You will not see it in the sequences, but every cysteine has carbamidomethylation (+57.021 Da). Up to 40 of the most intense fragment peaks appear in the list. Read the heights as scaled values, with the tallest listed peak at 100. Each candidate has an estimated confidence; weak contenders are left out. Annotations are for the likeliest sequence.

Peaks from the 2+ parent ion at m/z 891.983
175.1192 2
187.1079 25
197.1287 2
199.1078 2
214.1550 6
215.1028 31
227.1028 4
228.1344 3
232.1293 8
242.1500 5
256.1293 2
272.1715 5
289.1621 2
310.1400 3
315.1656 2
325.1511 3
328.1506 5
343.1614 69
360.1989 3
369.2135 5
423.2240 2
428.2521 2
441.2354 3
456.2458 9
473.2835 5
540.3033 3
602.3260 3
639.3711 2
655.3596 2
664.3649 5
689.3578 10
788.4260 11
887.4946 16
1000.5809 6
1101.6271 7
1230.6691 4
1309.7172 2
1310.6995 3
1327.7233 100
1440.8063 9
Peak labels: y_1 at 175.12 | a_2 at 187.11 | int. PE-CO at 199.11 | int. QL-CO at 214.16 | b_2 at 215.10 | int. PE at 227.10 | int. VQ at 228.13 | int. QL at 242.15 | y_2 at 289.16 | int. PET-H2O at 310.14 | a_3 at 315.17 | b_3-H2O at 325.15 | int. PET at 328.15 | b_3 at 343.16 | y_3 at 360.20 | a_4 at 428.25 | int. LPET at 441.24 | b_4 at 456.25 | y_4 at 473.28 | int. PETIV at 540.30 | y_5 at 602.33 | int. PETIVV at 639.37 | y_12-H2O 2+ at 655.36 | y_12 2+ at 664.36 | y_6 at 689.36 | y_7 at 788.43 | y_8 at 887.49 | y_9 at 1000.58 | y_10 at 1101.63 | y_11 at 1230.67 | y_12-H2O at 1309.72 | y_12 at 1327.72 | y_13 at 1440.81
Matches:
#1 DVQLPETIVVSELANR	0.99
Modifications: none; Calculated monoisotopic mass: 1781.9523 Da; Species: Paracoccus denitrificans; Residues whose order the peaks leave open: D1-V2

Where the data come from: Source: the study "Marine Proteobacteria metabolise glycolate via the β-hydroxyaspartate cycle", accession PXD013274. Taxon: Paracoccus denitrificans PD1222. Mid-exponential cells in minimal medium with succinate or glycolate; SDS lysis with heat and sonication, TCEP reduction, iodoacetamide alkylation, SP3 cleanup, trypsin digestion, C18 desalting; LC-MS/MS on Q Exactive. The sample: strain: PD1222; material: cells; time: mid-exponential phase; extract: SDS lysate, tryptic peptides (SP3). The protease used was trypsin. Source instrument: Q Exactive.